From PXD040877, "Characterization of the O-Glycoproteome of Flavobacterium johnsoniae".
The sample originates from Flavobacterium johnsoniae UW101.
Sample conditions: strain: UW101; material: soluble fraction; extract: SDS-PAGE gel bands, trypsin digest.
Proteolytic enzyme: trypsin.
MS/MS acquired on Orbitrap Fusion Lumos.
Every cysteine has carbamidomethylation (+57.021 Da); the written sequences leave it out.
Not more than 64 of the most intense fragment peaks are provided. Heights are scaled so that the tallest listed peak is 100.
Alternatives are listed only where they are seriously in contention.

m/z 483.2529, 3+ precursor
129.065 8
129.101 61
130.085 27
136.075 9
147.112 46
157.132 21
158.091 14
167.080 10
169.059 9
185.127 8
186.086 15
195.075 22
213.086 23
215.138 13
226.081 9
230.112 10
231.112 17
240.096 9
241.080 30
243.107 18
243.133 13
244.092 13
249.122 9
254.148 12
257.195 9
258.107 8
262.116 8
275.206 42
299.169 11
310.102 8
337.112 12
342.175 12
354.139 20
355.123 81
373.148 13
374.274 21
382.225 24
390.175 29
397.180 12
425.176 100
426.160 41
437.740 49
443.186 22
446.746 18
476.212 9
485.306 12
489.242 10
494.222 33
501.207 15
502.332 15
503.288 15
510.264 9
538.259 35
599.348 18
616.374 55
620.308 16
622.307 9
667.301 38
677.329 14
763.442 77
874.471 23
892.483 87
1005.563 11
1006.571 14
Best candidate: QENAIEFNQVKK, almost certain, 99%
Molecular formula: C63H102N18O21; Theoretical neutral mass: 1446.7467 Da; Explained intensity: 82%; Bond coverage: 9 of 11; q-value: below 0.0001; Protein's organism: Flavobacterium johnsoniae
Fragment annotation:
* 129.10 = y(1)-H2O
* 130.09 = y(1)-NH3
* 147.11 = y(1)
* 157.13 = int(AI-CO)
* 158.09 = int(NA-CO)
* 185.13 = int(AI)
* 186.09 = int(NA)
* 215.14 = int(IE-CO)
* 226.08 = int(EN-H2O)
* 230.11 = a(2)
* 240.10 = b(2)-H2O
* 241.08 = b(2)-NH3
* 243.11 = int(NQ)
* 243.13 = int(IE)
* 244.09 = int(EN)
* 257.20 = y(2)-H2O
* 258.11 = b(2)
* 262.12 = int(FN)
* 275.21 = y(2)
* 299.17 = int(NAI)
* 342.18 = int(NQV)
* 354.14 = b(3)-H2O
* 355.12 = b(3)-NH3
* 374.27 = y(3)
* 382.23 = y(6)^2+
* 390.18 = int(FNQ)
* 425.18 = b(4)-H2O
* 426.16 = b(4)-NH3
* 437.74 = y(7)-H2O^2+
* 443.19 = b(4)
* 446.75 = y(7)^2+
* 485.31 = y(4)-NH3
* 489.24 = int(FNQV)
* 502.33 = y(4)
* 503.29 = y(8)^2+
* 538.26 = b(5)-H2O
* 599.35 = y(5)-NH3
* 616.37 = y(5)
* 667.30 = b(6)-H2O
* 763.44 = y(6)
* 874.47 = y(7)-H2O
* 892.48 = y(7)
* 1005.56 = y(8)
* 1006.57 = y(8) 13C